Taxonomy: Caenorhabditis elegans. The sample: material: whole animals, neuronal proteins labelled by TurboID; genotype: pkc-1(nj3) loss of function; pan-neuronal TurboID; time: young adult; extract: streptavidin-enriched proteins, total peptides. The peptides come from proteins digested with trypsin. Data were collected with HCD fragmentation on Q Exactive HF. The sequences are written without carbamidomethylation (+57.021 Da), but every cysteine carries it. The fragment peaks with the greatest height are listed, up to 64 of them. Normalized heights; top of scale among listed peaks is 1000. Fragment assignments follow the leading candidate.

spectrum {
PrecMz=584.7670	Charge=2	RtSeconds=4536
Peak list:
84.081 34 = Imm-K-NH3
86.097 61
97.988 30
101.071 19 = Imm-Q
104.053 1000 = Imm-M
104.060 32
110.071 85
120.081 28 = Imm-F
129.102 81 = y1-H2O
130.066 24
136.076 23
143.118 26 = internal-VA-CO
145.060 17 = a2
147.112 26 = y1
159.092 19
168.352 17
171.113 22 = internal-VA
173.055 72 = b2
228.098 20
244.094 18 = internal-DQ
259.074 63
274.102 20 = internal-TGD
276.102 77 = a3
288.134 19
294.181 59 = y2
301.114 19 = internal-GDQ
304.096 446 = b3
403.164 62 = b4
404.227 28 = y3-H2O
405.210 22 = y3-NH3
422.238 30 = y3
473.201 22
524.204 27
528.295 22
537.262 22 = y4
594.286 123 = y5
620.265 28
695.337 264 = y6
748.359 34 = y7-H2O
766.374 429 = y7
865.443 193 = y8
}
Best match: DGMVATGDQFK (very strong, 99%)
PTMs: none | Chemical formula: C49H77N13O18S | Monoisotopic mass: 1167.5230 Da | Cleavages seen: 9 of 10 | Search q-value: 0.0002 | From protein: Receptor-type tyrosine-protein phosphatase-like ida-1 (ida-1, G5EGJ5) | Protein's organism: Caenorhabditis elegans | Precursor neutral mass: 1167.519 Da | Residues whose order the peaks leave open: D1-G2